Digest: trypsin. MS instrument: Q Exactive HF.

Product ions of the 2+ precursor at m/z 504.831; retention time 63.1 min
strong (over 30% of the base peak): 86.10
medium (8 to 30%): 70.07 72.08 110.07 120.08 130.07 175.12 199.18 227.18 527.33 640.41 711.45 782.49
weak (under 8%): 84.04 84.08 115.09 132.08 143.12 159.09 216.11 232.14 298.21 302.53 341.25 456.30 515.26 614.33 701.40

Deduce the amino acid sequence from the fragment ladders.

Precursor: m/z 504.831; charge: 2+; neutral mass: 1007.647 Da.

Starting from water plus a proton (19.018), the y series reads from the C-terminus:
y1 175.12: +156.10 = R
y ion 527.33: +352.21 = an unresolved gap
y ion 640.41: +113.08 = L/I
y ion 711.45: +71.04 = A
y ion 782.49: +71.04 = A
The last y ion falls 226.16 short of MH+, which corresponds to perhaps L/I + L/I

With a proton (1.007) as the starting point, the b ladder from the N-terminus reads:
b2 227.18: +226.17 = perhaps L/I + L/I
b3 298.21: +71.03 = A

These singly charged ions give only part of the sequence: [gap 226.17]AAL[gap 352.21]R. I and L are not distinguished.

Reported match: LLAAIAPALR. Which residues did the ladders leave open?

226.17 Da is LL, whose residues add up to 226.168.
352.21 Da is APAL, whose residues add up to 352.211.
Calculated mass 1007.649 Da; observed 1007.647 Da.

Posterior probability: 0.99
Ions assigned:
70.07 → imm. P
86.10 → imm. L/I
175.12 → y1+
199.18 → a2+
227.18 → b2+
298.21 → b3+
527.33 → y5+
640.41 → y6+
711.45 → y7+
782.49 → y8+